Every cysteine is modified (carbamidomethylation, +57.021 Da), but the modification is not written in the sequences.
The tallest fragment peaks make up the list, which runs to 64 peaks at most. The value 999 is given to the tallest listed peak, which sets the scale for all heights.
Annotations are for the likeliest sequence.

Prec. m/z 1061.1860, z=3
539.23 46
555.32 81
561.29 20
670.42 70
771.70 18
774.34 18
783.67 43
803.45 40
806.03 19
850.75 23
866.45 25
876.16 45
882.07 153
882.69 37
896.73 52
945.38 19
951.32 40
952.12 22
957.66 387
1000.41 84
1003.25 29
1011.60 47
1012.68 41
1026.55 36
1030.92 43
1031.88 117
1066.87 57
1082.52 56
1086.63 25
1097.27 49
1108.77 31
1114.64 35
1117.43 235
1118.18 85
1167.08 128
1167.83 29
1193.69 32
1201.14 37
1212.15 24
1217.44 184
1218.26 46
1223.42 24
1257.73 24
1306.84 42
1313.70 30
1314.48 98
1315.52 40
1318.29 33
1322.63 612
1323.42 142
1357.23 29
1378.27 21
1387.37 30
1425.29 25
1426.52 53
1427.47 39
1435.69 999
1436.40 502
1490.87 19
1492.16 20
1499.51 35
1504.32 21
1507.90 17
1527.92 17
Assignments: 555.32 y4; 670.42 y5; 896.73 y7; 1011.60 y8; 1082.52 y9; 882.69 y15^2; 1066.87 y19^2; 1117.43 y20^2; 1217.44 y22^2; 1322.63 y24^2; 1435.69 y26^2; 1499.51 y28^2; 850.75 b9; 1314.48 b26^2; 1504.32 b29^2
Peptide: IAGAPEPLTVTAPSLTIAENMADLIDGYCR + a sodium ion in place of a proton (+21.982 Da) (site open)
Conf.: 90%
Organism: Homo sapiens

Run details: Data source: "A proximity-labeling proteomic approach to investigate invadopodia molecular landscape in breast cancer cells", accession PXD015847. Sample organism: Homo sapiens. The sample: strain: MDA-MB-231; material: cells; extract: avidin pulldown of biotinylated proteins. Digestion enzyme: trypsin. These spectra were measured on LTQ Orbitrap Velos. Fragment masses are of low resolution, good to about 0.5 m/z.